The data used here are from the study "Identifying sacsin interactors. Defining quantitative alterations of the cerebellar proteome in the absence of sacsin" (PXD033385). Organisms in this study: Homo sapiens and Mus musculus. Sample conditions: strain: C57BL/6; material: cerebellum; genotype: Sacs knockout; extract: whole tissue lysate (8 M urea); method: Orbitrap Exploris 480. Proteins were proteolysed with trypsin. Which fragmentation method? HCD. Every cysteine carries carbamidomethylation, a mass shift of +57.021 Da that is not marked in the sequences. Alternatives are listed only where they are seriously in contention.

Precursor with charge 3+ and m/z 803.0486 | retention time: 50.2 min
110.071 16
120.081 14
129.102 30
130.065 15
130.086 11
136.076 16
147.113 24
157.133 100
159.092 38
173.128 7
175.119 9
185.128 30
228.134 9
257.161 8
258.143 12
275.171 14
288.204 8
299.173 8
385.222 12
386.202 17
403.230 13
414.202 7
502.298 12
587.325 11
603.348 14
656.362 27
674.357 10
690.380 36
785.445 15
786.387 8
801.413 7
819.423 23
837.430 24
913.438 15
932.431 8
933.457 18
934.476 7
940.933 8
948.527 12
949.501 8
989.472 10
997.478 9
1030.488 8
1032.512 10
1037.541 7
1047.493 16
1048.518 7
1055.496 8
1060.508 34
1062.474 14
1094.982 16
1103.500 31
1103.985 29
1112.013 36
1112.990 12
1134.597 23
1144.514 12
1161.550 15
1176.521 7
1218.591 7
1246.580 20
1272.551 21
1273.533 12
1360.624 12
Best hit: AINDLDRDFWNNNESTVQQK
Confidence: 99%
Mods: none
Elemental formula: C102H155N31O37
Explained intensity: 66%
Precursor neutral mass: 2406.124 Da
Stretches of unproven order: A1-I2, D6-D8
Ions assigned: y1 = 147.113, y2 = 275.171, y3 = 403.230, y4 = 502.298, y5 = 603.348, y6 = 690.380, y7 = 819.423, y8 = 933.457, y9 = 1047.493, y10 = 1161.550, y15^2+ = 940.933, y16^2+ = 997.478, y18^2+ = 1112.013, b2 = 185.128, b3 = 299.173, b4 = 414.202, b8 = 913.438, b9 = 1060.508, b10 = 1246.580, b11 = 1360.624, y1-H2O = 129.102, y1-NH3 = 130.086, y2-H2O = 257.161, y2-NH3 = 258.143, y3-H2O = 385.222, y3-NH3 = 386.202, y7-H2O = 801.413, y9-NH3 = 1030.488, y10-NH3 = 1144.514, y15-NH3^2+ = 932.431, y18-NH3^2+ = 1103.500, a2 = 157.133, a9 = 1032.512, a10 = 1218.591, int. IN = 228.134, Imm-F = 120.081, Imm-W = 159.092